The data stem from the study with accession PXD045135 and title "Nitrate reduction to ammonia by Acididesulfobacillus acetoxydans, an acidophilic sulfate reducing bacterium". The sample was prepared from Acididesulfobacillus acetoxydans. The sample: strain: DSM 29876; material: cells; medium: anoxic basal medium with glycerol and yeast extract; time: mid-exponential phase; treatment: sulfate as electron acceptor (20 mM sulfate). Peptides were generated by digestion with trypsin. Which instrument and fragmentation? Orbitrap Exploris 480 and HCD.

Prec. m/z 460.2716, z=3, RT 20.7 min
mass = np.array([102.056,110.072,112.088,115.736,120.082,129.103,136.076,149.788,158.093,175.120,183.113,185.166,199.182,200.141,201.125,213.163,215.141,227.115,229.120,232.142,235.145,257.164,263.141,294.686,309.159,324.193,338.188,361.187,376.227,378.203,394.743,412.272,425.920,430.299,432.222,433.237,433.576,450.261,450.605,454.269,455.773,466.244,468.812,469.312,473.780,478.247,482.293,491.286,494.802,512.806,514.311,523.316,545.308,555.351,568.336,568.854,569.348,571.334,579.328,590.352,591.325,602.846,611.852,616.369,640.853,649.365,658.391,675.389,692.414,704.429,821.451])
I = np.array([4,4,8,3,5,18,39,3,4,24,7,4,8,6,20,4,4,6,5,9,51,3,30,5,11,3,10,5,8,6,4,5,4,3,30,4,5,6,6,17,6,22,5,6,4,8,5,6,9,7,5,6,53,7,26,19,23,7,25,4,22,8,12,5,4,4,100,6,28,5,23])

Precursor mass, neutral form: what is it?
Take the m/z, subtract 1.00728, multiply what remains by 3, and you get 1377.793 Da.

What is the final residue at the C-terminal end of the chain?
Arginine, R.

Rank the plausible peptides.
SRFSILSSAVRR
Estimated confidence: 0.99

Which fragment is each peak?
imm(R-NH3) at 112.09 | imm(F) at 120.08 | y1-NH3 at 158.09 | y1 at 175.12 | b2-NH3 at 227.12 | y5++ at 294.69 | y7++ at 394.74 | precursor-H2O+++ at 454.27 | b4 at 478.25 | y9++ at 494.80 | y10++ at 568.34 | y5-NH3 at 571.33 | b5 at 591.33 | b11++ at 602.85 | y6 at 675.39
Further peaks fit a co-eluting peptide: VYLLAEGR [z=2] - y2 at 232.14 | b2 at 263.14 | y3 at 361.19 | b3 at 376.23 | y4 at 432.22 | y5 at 545.31 | y6 at 658.39